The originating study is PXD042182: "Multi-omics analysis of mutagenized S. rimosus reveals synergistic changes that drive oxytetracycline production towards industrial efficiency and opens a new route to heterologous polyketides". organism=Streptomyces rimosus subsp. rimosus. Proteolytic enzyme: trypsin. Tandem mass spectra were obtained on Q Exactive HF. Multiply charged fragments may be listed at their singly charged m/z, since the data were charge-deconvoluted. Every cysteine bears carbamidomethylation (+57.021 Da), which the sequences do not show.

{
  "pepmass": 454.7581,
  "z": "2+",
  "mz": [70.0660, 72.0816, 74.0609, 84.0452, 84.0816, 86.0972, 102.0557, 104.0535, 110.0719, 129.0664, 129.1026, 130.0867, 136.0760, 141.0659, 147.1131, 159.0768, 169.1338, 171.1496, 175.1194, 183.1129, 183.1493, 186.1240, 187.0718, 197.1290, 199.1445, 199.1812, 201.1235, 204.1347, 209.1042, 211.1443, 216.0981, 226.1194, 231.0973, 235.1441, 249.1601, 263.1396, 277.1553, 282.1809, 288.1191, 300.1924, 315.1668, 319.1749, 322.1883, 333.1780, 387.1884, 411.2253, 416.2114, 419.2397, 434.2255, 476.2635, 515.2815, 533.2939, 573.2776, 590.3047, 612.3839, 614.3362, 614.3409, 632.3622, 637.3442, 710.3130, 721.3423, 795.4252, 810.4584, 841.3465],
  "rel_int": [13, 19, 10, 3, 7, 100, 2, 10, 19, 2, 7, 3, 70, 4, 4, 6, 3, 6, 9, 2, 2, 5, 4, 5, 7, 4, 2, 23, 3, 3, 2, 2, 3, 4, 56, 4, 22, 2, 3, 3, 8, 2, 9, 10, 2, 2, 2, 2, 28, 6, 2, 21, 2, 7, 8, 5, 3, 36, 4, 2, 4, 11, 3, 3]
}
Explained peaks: 147.1131 = y1; 204.1347 = y2; 333.1780 = y3; 434.2255 = y4; 533.2939 = y5; 632.3622 = y6; 795.4252 = y7; 277.1553 = b2; 129.1026 = y1-18; 130.0867 = y1-17; 186.1240 = y2-18; 315.1668 = y3-18; 416.2114 = y4-18; 209.1042 = y4-17(2+); 515.2815 = y5-18; 249.1601 = a2; 159.0768 = internal EG-28; 171.1496 = internal VV-28; 183.1129 = internal VT-18; 187.0718 = internal EG; 199.1445 = internal VV; 201.1235 = internal VT; 231.0973 = internal TE; 235.1441 = internal YV-28; 263.1396 = internal YV; 282.1809 = internal VVT-18; 288.1191 = internal TEG; 300.1924 = internal VVT; 387.1884 = internal VTEG; 72.0816 = imm. V; 74.0609 = imm. T; 84.0452 = imm. E-18; 84.0816 = imm. K-17; 86.0972 = imm. L/I; 102.0557 = imm. E; 136.0760 = imm. Y
Sequence: LYVVTEGK
Certainty: 99%
Chemical formula: C42H69N9O13 | Monoisotopic mass: 907.5015 Da | Mass error: +0.2 ppm | Intensity explained: 78% | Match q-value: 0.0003 | Source protein: cAMP receptor protein (crp5, A0ABY3Z127) | Position in protein: 47-54 | Residues whose order the peaks leave open: none